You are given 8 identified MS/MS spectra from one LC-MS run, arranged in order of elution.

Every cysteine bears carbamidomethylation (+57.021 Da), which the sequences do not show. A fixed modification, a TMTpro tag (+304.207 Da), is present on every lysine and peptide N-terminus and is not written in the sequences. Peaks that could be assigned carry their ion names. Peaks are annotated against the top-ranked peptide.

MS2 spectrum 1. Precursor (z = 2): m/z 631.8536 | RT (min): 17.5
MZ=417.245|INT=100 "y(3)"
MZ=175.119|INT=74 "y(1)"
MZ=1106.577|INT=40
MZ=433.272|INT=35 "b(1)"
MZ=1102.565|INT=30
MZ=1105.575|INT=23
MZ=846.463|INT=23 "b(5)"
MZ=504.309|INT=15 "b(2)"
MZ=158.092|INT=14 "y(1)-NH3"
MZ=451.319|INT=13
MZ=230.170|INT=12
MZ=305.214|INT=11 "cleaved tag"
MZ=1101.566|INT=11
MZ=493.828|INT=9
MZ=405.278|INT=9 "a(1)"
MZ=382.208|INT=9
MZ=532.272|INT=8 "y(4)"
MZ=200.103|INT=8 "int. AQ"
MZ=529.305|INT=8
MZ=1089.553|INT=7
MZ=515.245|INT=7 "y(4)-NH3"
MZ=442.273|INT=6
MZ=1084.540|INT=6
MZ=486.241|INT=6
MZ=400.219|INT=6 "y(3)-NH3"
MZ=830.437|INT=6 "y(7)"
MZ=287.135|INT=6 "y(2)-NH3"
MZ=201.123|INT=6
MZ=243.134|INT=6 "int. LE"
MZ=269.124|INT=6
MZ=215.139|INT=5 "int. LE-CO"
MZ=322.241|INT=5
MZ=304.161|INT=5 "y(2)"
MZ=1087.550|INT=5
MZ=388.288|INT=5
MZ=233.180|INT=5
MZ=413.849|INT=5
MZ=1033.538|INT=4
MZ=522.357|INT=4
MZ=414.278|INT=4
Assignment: QAQVDLER (confidence 95%)
Matched intensity: 60%

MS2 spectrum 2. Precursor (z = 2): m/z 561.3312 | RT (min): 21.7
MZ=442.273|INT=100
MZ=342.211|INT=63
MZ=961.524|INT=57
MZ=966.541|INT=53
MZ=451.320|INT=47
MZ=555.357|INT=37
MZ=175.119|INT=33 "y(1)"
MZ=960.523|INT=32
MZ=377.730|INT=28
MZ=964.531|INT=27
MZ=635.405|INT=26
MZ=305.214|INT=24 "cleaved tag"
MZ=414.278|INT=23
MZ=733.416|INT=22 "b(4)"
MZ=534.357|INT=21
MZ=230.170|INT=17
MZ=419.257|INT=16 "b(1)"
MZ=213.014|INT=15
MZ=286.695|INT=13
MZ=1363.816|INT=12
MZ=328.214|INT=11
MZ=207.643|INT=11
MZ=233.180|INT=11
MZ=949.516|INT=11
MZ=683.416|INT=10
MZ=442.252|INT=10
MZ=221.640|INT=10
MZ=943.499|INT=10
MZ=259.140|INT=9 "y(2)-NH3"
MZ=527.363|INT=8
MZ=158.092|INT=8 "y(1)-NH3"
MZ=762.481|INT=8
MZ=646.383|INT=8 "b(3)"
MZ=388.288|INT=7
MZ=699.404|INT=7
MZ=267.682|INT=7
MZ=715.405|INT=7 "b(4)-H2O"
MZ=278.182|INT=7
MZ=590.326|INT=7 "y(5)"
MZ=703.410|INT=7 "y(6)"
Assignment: NINSLTR (confidence 90%)
Matched intensity: 17%

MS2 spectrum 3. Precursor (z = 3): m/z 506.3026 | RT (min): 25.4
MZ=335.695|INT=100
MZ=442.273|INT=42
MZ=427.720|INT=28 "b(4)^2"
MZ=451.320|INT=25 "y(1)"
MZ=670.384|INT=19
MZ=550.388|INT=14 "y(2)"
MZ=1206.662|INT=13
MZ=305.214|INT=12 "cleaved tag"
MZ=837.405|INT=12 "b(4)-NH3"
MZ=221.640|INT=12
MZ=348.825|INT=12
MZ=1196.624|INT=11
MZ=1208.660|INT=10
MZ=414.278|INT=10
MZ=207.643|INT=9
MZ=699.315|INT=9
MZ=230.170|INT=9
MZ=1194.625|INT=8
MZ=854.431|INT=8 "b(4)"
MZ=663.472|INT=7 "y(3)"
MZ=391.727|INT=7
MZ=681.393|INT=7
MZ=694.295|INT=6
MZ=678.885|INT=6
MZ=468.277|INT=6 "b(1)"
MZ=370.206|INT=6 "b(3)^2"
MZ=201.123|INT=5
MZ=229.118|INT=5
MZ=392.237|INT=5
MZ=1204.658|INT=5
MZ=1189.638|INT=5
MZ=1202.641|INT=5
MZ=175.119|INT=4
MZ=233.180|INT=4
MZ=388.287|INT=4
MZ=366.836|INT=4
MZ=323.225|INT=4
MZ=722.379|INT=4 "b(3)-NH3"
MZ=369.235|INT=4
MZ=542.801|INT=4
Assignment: YRDDIVK (confidence 90%)
Matched intensity: 26%

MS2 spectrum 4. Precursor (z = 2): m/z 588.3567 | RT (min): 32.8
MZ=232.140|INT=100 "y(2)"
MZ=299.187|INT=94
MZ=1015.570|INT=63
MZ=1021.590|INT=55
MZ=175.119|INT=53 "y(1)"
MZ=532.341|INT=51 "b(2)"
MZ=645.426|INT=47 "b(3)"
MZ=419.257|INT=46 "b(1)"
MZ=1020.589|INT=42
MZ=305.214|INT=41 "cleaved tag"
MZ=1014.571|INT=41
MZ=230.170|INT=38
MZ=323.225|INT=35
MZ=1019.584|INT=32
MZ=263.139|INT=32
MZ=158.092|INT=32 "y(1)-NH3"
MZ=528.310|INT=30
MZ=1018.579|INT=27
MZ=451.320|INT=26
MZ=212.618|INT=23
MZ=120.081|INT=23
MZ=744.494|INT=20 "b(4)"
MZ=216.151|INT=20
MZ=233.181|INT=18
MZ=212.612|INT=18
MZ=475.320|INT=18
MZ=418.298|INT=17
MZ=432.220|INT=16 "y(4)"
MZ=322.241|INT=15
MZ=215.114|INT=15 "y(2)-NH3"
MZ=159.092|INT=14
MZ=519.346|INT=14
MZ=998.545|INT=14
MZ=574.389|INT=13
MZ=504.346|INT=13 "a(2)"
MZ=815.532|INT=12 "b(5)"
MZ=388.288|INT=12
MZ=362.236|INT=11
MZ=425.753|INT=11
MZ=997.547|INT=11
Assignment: NILVAEGR (confidence 95%)
Matched intensity: 37%

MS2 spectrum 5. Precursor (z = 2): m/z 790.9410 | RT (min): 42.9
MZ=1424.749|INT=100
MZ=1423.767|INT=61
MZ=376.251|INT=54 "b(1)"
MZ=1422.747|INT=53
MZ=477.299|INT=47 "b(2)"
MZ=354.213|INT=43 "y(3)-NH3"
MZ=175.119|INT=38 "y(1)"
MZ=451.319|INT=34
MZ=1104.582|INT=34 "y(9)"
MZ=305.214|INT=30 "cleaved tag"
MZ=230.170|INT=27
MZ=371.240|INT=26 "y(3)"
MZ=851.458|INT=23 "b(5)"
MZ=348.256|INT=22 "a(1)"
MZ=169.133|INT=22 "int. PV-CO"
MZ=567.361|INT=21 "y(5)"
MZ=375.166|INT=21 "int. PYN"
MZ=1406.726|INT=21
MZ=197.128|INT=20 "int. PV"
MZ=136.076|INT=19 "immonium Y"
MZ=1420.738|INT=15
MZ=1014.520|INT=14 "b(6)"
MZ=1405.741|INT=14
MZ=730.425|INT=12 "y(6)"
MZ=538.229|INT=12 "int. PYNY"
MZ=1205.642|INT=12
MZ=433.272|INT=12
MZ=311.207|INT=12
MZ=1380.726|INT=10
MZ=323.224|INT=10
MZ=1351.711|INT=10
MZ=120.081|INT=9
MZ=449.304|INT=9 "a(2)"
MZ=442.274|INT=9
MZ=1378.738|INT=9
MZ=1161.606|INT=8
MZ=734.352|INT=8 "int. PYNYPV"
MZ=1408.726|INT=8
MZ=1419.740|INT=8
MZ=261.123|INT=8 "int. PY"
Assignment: ATPYNYPVPVR (confidence 99%)
Matched intensity: 52%

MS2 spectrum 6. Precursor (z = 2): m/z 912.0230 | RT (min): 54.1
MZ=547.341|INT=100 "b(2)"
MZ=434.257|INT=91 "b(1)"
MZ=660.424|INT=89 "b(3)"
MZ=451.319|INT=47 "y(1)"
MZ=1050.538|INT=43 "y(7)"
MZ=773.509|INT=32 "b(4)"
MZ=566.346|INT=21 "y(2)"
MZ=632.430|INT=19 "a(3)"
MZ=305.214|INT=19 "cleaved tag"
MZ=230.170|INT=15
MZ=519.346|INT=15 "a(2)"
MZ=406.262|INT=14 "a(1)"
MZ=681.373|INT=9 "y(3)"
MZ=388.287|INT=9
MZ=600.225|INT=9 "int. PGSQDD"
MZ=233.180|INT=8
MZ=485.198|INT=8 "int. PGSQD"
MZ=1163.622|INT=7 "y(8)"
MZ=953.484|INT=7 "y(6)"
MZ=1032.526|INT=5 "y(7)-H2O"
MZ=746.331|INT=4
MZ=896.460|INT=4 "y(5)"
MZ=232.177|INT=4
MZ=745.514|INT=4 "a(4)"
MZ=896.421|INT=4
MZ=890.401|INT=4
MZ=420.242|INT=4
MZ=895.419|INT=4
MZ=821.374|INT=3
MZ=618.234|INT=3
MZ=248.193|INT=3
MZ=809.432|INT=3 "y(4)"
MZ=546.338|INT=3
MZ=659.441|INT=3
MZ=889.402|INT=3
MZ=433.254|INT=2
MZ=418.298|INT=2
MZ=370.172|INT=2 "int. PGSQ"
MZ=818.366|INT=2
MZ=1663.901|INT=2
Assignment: ELILPGSQDDK (confidence 99%)
Matched intensity: 87%

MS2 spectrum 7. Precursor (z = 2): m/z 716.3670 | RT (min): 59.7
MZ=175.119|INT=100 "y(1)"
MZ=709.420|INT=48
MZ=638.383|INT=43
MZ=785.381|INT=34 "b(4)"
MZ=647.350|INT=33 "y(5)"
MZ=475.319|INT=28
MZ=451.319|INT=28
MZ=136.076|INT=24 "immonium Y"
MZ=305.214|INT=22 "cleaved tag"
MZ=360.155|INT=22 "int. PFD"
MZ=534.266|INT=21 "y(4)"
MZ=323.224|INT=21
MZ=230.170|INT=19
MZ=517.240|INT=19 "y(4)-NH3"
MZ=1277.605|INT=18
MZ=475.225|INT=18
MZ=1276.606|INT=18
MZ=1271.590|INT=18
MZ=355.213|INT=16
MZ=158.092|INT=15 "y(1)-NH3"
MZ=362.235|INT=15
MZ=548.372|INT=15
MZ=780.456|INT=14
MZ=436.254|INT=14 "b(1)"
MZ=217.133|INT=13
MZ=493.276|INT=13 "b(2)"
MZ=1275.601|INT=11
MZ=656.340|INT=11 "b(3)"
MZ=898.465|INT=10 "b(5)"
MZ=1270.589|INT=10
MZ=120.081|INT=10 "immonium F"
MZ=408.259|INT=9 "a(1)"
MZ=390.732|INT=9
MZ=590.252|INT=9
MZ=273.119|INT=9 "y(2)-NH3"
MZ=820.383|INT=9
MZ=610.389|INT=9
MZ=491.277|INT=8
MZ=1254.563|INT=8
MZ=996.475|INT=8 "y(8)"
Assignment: MGYELPFDR (confidence 95%)
Matched intensity: 48%

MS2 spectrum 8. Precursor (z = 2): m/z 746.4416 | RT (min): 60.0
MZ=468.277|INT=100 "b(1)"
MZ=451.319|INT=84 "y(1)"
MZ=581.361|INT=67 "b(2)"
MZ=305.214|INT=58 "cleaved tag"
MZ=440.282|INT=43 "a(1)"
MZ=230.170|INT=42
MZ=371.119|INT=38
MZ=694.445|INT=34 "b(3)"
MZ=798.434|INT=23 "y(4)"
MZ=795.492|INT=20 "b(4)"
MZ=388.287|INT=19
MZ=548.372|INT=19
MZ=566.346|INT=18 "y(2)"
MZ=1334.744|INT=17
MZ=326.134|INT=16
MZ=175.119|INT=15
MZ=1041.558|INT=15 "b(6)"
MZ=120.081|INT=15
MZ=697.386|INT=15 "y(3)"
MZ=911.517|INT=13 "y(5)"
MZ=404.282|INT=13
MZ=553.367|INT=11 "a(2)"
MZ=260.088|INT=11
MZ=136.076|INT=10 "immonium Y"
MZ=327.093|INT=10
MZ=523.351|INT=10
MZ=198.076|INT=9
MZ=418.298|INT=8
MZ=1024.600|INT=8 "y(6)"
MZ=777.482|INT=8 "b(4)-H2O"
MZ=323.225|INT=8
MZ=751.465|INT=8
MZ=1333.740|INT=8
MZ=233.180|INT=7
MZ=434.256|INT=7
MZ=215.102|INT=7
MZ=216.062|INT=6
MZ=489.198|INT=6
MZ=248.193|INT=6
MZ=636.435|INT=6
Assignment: YLLTMDK (confidence 95%)
Matched intensity: 63%

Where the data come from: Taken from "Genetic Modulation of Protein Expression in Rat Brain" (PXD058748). The sample is from Rattus norvegicus. Recorded for this sample: material: whole brain. Enzymatic digestion was performed using trypsin. Data were collected with HCD fragmentation on Orbitrap Fusion.